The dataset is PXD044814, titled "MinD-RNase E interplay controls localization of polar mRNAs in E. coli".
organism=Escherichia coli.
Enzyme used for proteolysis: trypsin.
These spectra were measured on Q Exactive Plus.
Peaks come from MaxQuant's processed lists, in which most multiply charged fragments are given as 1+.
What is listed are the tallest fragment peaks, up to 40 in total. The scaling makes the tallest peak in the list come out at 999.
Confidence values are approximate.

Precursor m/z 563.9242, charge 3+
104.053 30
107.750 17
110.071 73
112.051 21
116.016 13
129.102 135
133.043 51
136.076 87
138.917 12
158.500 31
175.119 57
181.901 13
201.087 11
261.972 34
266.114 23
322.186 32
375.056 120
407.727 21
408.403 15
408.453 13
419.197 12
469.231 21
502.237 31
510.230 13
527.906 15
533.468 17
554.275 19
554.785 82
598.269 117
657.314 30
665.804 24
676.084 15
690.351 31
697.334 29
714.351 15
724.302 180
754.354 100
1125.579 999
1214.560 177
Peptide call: ETQKSTC[Carbamidomethyl]TGVEM[Oxidation]FR
Match confidence: 90%
Elemental formula: C68H112N20O26S2; Intensity explained: 17%
Assigned peaks:
104.053  imm M
133.043  imm C(cam)
175.119  y1
322.186  y2
419.197  y7-H2O^2
469.231  y3
598.269  y4
657.314  b6-H2O
697.334  y5
754.354  y6